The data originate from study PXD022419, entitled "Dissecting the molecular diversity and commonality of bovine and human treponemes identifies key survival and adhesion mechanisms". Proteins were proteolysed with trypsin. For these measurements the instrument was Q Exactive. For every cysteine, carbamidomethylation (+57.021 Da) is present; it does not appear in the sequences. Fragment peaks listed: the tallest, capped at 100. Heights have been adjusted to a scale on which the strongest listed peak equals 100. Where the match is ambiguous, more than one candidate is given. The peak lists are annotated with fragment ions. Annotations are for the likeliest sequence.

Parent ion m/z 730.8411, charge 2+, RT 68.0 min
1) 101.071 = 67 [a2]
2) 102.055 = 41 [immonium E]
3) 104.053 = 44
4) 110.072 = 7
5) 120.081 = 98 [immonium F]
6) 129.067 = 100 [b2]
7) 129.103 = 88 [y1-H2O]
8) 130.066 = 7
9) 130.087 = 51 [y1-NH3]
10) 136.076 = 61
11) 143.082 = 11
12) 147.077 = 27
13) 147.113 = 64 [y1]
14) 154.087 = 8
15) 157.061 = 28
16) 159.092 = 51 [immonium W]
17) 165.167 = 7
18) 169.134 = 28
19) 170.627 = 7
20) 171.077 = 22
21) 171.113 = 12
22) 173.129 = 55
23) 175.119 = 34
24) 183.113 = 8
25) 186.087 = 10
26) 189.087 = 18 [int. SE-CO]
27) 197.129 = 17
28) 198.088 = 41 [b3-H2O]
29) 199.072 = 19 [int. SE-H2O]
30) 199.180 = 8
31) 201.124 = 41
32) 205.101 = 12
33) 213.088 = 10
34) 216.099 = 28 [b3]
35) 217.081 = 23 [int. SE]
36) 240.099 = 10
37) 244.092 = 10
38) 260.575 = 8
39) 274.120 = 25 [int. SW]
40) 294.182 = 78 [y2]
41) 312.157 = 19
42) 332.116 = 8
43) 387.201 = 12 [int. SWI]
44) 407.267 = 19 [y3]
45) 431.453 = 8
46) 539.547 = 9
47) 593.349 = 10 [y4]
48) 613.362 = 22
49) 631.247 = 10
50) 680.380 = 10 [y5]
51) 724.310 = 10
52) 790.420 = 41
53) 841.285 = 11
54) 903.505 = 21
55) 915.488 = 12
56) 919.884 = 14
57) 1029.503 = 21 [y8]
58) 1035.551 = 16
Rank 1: GASSEDSFSWIFK (99%)
Modified residues: none; Bonds covered: 8 of 12; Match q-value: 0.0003